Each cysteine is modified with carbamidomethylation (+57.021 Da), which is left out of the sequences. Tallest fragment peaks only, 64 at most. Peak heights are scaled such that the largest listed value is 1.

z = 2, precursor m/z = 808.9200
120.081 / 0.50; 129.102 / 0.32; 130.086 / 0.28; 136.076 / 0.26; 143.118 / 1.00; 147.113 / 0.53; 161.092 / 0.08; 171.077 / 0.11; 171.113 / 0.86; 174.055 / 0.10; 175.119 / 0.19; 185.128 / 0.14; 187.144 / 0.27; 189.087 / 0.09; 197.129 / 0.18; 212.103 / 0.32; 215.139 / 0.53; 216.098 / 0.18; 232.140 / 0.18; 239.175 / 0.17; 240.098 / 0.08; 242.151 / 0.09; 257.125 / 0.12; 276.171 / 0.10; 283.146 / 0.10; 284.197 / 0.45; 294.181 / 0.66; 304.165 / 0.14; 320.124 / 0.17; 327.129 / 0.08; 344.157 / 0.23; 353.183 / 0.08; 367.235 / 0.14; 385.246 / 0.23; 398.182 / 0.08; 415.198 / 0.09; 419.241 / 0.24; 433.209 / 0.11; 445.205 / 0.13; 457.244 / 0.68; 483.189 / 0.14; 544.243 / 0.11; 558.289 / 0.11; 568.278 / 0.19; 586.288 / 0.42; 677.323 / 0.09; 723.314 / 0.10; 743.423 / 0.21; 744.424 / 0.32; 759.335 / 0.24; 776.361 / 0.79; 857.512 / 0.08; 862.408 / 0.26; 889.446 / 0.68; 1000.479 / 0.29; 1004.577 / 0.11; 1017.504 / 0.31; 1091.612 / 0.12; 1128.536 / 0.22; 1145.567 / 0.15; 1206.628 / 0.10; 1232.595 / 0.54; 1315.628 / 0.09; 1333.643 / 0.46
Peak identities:
143.118,a2
171.113,b2
776.361,y5
457.244,y3
889.446,y6
294.181,y2
1232.595,y9
147.113,y1
215.139,internal LT
120.081,immonium F
1333.643,y10
284.197,b3
586.288,y4
129.102,y1-H2O
1017.504,y7
1000.479,y7-NH3
130.086,y1-NH3
187.144,internal LT-CO
136.076,immonium Y
759.335,y5-NH3
344.157,internal SQQ
385.246,b4
1128.536,y8-NH3
568.278,y4-H2O
216.098,internal SQ
197.129,internal LT-H2O
320.124,internal W[Trp->Kynurenin]E
1145.567,y8
304.165,internal LW[Trp->Kynurenin]
367.235,b4-H2O
483.189,internal W[Trp->Kynurenin]EY
445.205,internal TSQQ
257.125,internal QQ
171.077,internal TS-H2O
433.209,internal LW[Trp->Kynurenin]E
276.171,y2-H2O
189.087,internal TS
415.198,internal LW[Trp->Kynurenin]E-H2O
242.151,internal QL
1315.628,y10-H2O
161.092,internal TS-CO
Potential peptides:
  GLLTSQQLW[Trp->Kynurenin]EYFK	90%
PTMs: oxidation to kynurenine on W9; Chemical formula: C76H113N17O22; Bond coverage: 11 of 12; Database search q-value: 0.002; Precursor neutral mass: 1615.825 Da; Order not shown by the fragments: G1-L2

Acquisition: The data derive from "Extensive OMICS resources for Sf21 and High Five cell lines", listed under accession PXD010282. Species listed for the study: Spodoptera frugiperda and Trichoplusia ni. Sample details: strain: Sf21; material: cells; extract: tryptic peptides, high pH reversed-phase prefractionated; method: MaxQuant Andromeda peak list, HCD FTMS. The digestion used trypsin. Fragment peaks have been charge-reduced to 1+ wherever their charge could be determined.